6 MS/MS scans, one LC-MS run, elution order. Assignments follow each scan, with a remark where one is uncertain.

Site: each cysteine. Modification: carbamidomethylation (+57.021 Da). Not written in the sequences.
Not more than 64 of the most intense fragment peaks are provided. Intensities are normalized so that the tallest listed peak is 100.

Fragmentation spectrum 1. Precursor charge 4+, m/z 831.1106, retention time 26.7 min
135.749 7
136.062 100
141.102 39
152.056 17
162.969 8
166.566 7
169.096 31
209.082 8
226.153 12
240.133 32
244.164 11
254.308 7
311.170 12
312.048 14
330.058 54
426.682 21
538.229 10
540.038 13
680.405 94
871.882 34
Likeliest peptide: APAASEGNHTDGAEEAAGSCAQAPSHS[Phospho]PPNKPK, 45% / APAASEGNHTDGAEEAAGSCAQAPS[Phospho]HSPPNKPK, 10%
These differ only in where the modification sits.
Matched peaks, taking the likeliest candidate:
135.749 7 ?
136.062 100 ?
141.102 39 a2
152.056 17 ?
162.969 8 ?
166.566 7 ?
169.096 31 b2
209.082 8 ?
226.153 12 y2-18
240.133 32 b3
244.164 11 y2
254.308 7 ?
311.170 12 b4
312.048 14 ?
330.058 54 ?
426.682 21 ?
538.229 10 ?
540.038 13 ?
680.405 94 y6
871.882 34 y16^2+

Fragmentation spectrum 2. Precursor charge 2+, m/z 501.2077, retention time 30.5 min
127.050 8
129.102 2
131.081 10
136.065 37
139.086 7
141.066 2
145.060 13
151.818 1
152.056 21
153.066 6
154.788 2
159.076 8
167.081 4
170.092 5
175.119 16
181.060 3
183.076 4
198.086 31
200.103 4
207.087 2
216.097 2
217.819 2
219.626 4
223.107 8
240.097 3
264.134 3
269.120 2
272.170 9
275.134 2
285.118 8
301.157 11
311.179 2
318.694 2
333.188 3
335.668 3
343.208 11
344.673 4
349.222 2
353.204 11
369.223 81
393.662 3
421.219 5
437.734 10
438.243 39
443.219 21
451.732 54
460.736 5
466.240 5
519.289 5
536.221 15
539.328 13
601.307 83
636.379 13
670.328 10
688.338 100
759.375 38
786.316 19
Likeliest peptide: GSASYS[Phospho]PPR, 99%
Matched peaks:
127.050 8 b2-18
129.102 2 ?
131.081 10 internal SA-28
136.065 37 ?
139.086 7 ?
141.066 2 internal SA-18
145.060 13 b2
151.818 1 ?
152.056 21 ?
153.066 6 ?
154.788 2 ?
159.076 8 internal SA
167.081 4 ?
170.092 5 ?
175.119 16 y1
181.060 3 ?
183.076 4 ?
198.086 31 b3-18
200.103 4 ?
207.087 2 ?
216.097 2 b3
217.819 2 ?
219.626 4 y4-98^2+
223.107 8 ?
240.097 3 ?
264.134 3 ?
269.120 2 ?
272.170 9 y2
275.134 2 ?
285.118 8 b4-18
301.157 11 y5-98^2+
311.179 2 ?
318.694 2 ?
333.188 3 ?
335.668 3 ?
343.208 11 ?
344.673 4 y6-98^2+
349.222 2 ?
353.204 11 ?
369.223 81 y3
393.662 3 y6^2+
421.219 5 ?
437.734 10 ?
438.243 39 y4-98
443.219 21 ?
451.732 54 ?
460.736 5 ?
466.240 5 ?
519.289 5 ?
536.221 15 y4
539.328 13 ?
601.307 83 y5-98
636.379 13 ?
670.328 10 ?
688.338 100 y6-98
759.375 38 y7-98
786.316 19 y6

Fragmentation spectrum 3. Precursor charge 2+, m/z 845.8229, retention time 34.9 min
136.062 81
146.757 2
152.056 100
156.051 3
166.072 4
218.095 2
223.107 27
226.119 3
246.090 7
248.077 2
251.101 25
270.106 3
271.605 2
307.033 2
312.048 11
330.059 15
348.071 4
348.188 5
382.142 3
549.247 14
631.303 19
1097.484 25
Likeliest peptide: SYMNPGDQS[Phospho]PADSNK, 90%
Matched peaks:
136.062 81 ?
146.757 2 ?
152.056 100 ?
156.051 3 ?
166.072 4 ?
218.095 2 ?
223.107 27 a2
226.119 3 ?
246.090 7 ?
248.077 2 ?
251.101 25 b2
270.106 3 internal PGD
271.605 2 ?
307.033 2 ?
312.048 11 ?
330.059 15 ?
348.071 4 ?
348.188 5 y3
382.142 3 b3
549.247 14 y11-98^2+
631.303 19 y6
1097.484 25 y11-98

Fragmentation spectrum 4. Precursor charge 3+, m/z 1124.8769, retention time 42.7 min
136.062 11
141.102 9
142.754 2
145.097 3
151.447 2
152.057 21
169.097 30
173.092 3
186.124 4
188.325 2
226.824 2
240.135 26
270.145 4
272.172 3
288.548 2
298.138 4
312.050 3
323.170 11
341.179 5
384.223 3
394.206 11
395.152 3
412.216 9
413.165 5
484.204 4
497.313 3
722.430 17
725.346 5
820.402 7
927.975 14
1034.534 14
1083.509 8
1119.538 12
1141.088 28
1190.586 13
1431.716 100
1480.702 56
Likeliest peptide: TAPAAPAEDAVAAAAAAPSEPSEPSRPS[Phospho]PQPKPR, 75% / TAPAAPAEDAVAAAAAAPSEPSEPS[Phospho]RPSPQPKPR, 10% / TAPAAPAEDAVAAAAAAPSEPS[Phospho]EPSRPSPQPKPR, 5%
These differ only in where the modification sits.
Matched peaks, taking the likeliest candidate:
136.062 11 ?
141.102 9 ?
142.754 2 ?
145.097 3 a2
151.447 2 ?
152.057 21 ?
169.097 30 ?
173.092 3 b2
186.124 4 ?
188.325 2 ?
226.824 2 ?
240.135 26 internal APA
270.145 4 b3
272.172 3 y2
288.548 2 ?
298.138 4 internal PAE
312.050 3 ?
323.170 11 b4-18
341.179 5 b4
384.223 3 a5
394.206 11 b5-18
395.152 3 ?
412.216 9 b5
413.165 5 internal PAED
484.204 4 internal PAEDA
497.313 3 y4
722.430 17 y6
725.346 5 ?
820.402 7 y14^2+
927.975 14 y17-98^2+
1034.534 14 y20-98^2+
1083.509 8 y20^2+
1119.538 12 ?
1141.088 28 y23-98^2+
1190.586 13 ?
1431.716 100 ?
1480.702 56 ?

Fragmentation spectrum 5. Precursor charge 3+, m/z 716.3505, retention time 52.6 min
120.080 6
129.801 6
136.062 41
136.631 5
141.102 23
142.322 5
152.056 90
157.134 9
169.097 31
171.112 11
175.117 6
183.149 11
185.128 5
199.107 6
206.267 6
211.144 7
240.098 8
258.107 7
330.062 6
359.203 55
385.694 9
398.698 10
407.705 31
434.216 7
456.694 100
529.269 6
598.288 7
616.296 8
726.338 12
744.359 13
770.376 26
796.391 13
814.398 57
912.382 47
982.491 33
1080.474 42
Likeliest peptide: ALEQSQSLPLPAPTSTS[Phospho]PSR, 70% / ALEQSQSLPLPAPTS[Phospho]TSPSR, 10% / ALEQSQSLPLPAPTST[Phospho]SPSR, 5%
These differ only in where the modification sits.
Matched peaks, taking the likeliest candidate:
120.080 6 ?
129.801 6 ?
136.062 41 ?
136.631 5 ?
141.102 23 internal PA-28
142.322 5 ?
152.056 90 ?
157.134 9 a2
169.097 31 internal PA
171.112 11 internal PT-28
175.117 6 y1
183.149 11 internal LP-28
185.128 5 b2
199.107 6 internal PT
206.267 6 ?
211.144 7 internal LP
240.098 8 internal EQ-18
258.107 7 internal EQ
330.062 6 ?
359.203 55 y3
385.694 9 ?
398.698 10 ?
407.705 31 y8-98^2+
434.216 7 ?
456.694 100 y8^2+
529.269 6 ?
598.288 7 ?
616.296 8 y6-98
726.338 12 b7-18
744.359 13 b7
770.376 26 ?
796.391 13 ?
814.398 57 y8-98
912.382 47 y8
982.491 33 y10-98
1080.474 42 y10

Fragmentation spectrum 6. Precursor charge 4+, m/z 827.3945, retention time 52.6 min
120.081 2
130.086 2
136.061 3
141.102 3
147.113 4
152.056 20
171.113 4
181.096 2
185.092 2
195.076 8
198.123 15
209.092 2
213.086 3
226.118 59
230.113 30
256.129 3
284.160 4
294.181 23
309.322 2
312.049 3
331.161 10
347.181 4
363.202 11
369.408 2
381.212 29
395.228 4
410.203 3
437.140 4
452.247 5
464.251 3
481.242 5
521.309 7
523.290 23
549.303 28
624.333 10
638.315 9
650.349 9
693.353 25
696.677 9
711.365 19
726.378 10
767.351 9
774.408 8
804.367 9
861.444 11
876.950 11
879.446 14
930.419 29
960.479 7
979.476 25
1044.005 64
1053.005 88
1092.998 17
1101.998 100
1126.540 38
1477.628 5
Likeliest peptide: TQTPPVSPAPQPTEERLPSS[Phospho]PVYEDAASFK, 75% / TQTPPVSPAPQPTEERLPS[Phospho]SPVYEDAASFK, 20%
These differ only in where the modification sits.
Matched peaks, taking the likeliest candidate:
120.081 2 imm F
130.086 2 y1-17
136.061 3 ?
141.102 3 ?
147.113 4 y1
152.056 20 ?
171.113 4 ?
181.096 2 ?
185.092 2 internal SP
195.076 8 ?
198.123 15 internal PQ-28
209.092 2 ?
213.086 3 b2-17
226.118 59 internal PQ
230.113 30 b2
256.129 3 internal SPA
284.160 4 internal PVS
294.181 23 y2
309.322 2 ?
312.049 3 ?
331.161 10 b3
347.181 4 ?
363.202 11 y3-18
369.408 2 ?
381.212 29 y3
395.228 4 internal TPPV
410.203 3 b4-18
437.140 4 ?
452.247 5 y4
464.251 3 ?
481.242 5 ?
521.309 7 ?
523.290 23 y5
549.303 28 internal PPVSPA
624.333 10 b6
638.315 9 y6
650.349 9 ?
693.353 25 b7-18
696.677 9 ?
711.365 19 b7
726.378 10 internal PTEERL
767.351 9 y7
774.408 8 ?
804.367 9 ?
861.444 11 b9-18
876.950 11 ?
879.446 14 ?
930.419 29 y8
960.479 7 ?
979.476 25 ?
1044.005 64 ?
1053.005 88 y19-98^2+
1092.998 17 y19-18^2+
1101.998 100 y19^2+
1126.540 38 y10
1477.628 5 y13

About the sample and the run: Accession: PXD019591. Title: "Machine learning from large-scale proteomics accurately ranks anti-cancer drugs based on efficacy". Organism: Homo sapiens. The sample: material: cancer cell line. Digestion protease: trypsin. For these measurements the instrument was Q Exactive Plus.